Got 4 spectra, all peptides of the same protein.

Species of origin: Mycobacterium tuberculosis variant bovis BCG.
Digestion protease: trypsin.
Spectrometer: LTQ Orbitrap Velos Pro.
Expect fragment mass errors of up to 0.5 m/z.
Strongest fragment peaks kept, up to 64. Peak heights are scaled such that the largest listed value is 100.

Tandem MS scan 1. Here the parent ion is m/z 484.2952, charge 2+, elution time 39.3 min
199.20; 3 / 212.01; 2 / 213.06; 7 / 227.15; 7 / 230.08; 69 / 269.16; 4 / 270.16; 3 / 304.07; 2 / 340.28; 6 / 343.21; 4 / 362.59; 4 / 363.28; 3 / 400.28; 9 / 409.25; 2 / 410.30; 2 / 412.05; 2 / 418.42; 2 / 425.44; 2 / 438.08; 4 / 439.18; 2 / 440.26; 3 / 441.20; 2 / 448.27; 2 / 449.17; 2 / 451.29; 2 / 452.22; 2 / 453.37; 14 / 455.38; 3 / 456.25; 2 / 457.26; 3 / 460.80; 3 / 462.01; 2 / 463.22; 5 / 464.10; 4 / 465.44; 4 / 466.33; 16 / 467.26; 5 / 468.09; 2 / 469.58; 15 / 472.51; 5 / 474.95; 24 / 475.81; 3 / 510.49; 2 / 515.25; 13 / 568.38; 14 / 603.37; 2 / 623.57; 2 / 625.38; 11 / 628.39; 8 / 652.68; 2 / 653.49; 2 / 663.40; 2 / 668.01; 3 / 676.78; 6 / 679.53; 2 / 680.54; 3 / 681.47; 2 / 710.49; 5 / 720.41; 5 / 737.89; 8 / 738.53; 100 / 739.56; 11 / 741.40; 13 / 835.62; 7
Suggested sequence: ILLLDGLPN 0.99
Peak annotations: 199.20: a2, 213.06: y2-NH3, 227.15: b2, 230.08: y2, 340.28: b3, 343.21: y3, 400.28: y4, 453.37: b4, 515.25: y5, 568.38: b5, 625.38: b6, 628.39: y6, 710.49: a7, 720.41: b7-H2O, 738.53: b7, 739.56: b7 iso1, 741.40: y7, 835.62: b8

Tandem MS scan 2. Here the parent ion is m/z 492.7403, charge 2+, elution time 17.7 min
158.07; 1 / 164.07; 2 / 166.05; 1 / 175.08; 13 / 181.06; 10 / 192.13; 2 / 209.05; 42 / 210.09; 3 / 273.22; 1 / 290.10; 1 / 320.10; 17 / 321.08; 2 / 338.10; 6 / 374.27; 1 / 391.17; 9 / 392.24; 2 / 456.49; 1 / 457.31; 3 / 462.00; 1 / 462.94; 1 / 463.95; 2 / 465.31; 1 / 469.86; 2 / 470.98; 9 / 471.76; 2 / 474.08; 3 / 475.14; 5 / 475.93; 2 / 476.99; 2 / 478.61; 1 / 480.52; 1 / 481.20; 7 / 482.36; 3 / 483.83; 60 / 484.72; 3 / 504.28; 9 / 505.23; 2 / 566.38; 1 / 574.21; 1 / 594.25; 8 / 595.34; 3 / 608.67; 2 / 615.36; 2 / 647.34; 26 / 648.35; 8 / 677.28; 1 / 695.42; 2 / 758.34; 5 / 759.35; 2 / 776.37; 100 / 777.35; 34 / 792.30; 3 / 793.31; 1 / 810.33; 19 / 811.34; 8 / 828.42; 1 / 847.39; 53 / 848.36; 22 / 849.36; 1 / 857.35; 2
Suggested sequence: HAEE(me)ITDR 0.90
Peak annotations: 175.08: y1, 181.06: a2, 209.05: b2, 320.10: b3-H2O, 338.10: b3, 391.17: y3, 392.24: y3 iso1, 481.20: b4, 483.83: precursor-H2O++, 504.28: y4, 505.23: y4 iso1, 594.25: b5, 595.34: b5 iso1, 647.34: y5, 648.35: y5 iso1, 695.42: b6, 758.34: y6-H2O, 776.37: y6, 777.35: y6 iso1, 792.30: b7-H2O, 793.31: b7-H2O iso1, 810.33: b7, 811.34: b7 iso1, 847.39: y7, 848.36: y7 iso1

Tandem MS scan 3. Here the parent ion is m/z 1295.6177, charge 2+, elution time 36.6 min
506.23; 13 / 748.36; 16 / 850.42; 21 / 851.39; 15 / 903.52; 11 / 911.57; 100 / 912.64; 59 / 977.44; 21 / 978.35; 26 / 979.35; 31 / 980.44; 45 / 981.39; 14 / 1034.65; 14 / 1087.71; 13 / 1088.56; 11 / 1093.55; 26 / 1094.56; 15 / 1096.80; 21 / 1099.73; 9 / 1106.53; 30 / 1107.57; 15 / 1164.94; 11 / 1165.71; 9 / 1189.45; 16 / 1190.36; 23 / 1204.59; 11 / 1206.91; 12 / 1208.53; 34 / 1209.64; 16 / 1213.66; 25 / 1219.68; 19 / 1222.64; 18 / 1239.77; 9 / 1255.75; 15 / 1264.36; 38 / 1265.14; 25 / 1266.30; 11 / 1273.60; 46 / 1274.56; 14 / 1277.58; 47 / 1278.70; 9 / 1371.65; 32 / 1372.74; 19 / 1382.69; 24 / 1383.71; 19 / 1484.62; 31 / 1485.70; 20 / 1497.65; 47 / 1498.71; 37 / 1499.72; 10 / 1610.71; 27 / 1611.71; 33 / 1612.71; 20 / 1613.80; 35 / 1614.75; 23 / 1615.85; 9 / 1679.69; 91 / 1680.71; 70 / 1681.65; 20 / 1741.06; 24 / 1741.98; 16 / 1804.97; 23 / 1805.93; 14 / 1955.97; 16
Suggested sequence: IVADEEEH(cam)IDYLETQLELMDK 0.85
Peak annotations: 506.23: y4, 748.36: y6, 977.44: y8, 980.44: b8, 981.39: b8 iso1, 1093.55: b9, 1094.56: b9 iso1, 1096.80: y17++, 1099.73: b18++, 1106.53: y9, 1107.57: y9 iso1, 1189.45: y19++, 1208.53: b10, 1209.64: b10 iso1, 1219.68: y10, 1222.64: b20++, 1371.65: b11, 1372.74: b11 iso1, 1382.69: y11, 1383.71: y11 iso1, 1484.62: b12, 1485.70: b12 iso1, 1497.65: y12, 1498.71: y12 iso1, 1610.71: y13, 1611.71: y13 iso1, 1613.80: b13, 1614.75: b13 iso1, 1804.97: y14, 1805.93: y14 iso1, 1955.97: b16

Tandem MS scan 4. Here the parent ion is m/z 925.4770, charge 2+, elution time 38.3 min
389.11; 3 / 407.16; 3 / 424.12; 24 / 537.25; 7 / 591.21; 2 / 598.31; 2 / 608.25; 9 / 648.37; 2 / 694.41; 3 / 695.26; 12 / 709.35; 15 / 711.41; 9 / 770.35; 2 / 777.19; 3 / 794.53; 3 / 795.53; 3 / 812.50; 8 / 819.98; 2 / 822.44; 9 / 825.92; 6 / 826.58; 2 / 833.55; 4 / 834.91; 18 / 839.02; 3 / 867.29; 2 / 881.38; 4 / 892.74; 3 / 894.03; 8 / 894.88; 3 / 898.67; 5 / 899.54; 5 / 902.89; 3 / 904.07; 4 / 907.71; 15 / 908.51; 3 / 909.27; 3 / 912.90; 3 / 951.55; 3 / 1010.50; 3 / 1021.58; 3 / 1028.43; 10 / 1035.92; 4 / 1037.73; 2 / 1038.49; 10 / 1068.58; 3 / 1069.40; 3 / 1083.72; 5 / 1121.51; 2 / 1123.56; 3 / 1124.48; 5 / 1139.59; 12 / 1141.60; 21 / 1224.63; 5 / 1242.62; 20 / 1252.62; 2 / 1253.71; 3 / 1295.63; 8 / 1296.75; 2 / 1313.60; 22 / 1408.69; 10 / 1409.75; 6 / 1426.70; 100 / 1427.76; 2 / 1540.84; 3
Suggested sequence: LLNEQLTSELTAINQY 0.99
Peak annotations: 407.16: y3-NH3, 424.12: y3, 537.25: y4, 591.21: y5-NH3, 598.31: b5, 608.25: y5, 694.41: b6-NH3, 709.35: y6, 711.41: b6, 794.53: b7-H2O, 795.53: b7-NH3, 812.50: b7, 822.44: y7, 881.38: b8-H2O, 951.55: y8, 1010.50: b9-H2O, 1028.43: b9, 1038.49: y9, 1121.51: y10-H2O, 1123.56: b10-H2O, 1124.48: b10-NH3, 1139.59: y10, 1141.60: b10, 1224.63: b11-H2O, 1242.62: b11, 1252.62: y11, 1295.63: b12-H2O, 1313.60: b12, 1408.69: b13-H2O, 1426.70: b13, 1427.76: b13 iso1, 1540.84: b14

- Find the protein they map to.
  Bacterioferritin BfrA (bfr, P9WPQ9).

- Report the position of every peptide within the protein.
  LLNEQLTSELTAINQY (10-25), HAEEITDR (54-61), ILLLDGLPN (62-70), IVADEEEHIDYLETQLELMDK (123-143).

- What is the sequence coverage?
  54 of 159 residues, which is 34%.